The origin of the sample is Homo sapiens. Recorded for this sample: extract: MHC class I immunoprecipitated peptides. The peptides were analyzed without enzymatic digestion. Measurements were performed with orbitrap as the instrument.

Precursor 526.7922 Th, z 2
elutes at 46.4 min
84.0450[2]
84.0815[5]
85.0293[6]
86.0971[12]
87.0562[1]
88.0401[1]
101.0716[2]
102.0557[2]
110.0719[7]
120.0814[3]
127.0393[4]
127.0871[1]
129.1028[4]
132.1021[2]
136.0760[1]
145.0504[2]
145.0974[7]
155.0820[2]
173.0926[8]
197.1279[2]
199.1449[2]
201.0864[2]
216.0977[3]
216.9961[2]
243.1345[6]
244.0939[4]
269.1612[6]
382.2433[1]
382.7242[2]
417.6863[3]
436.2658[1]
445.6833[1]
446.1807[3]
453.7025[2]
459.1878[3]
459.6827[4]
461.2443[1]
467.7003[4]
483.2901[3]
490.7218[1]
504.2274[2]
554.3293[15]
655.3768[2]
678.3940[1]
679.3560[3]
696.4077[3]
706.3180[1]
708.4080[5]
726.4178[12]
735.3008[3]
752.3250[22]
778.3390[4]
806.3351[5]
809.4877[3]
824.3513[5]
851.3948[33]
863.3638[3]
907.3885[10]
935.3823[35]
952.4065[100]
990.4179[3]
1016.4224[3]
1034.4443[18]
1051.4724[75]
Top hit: NEIKGHLEI [90%]
PTMs: none | Elemental formula: C46H77N13O15 | Precursor error: +3.5 ppm | Explained intensity: 11% | Protein's organism: Homo sapiens
Explained peaks:
| m/z | ion |
|---|---|
| 132.1021 | y1 +I |
| 696.4077 | y6 |
| 809.4877 | y7 +I |
| 244.0939 | b2 +NE |
| 679.3560 | b6 |
| 461.2443 | b8^2+ +LE |
| 243.1345 | y2-H2O |
| 678.3940 | y6-H2O |
| 87.0562 | a1 |
| 216.0977 | a2 |
| 84.0450 | immonium E-H2O |
| 84.0815 | immonium K-NH3 |
| 86.0971 | immonium L/I |
| 102.0557 | immonium E |
| 110.0719 | immonium H |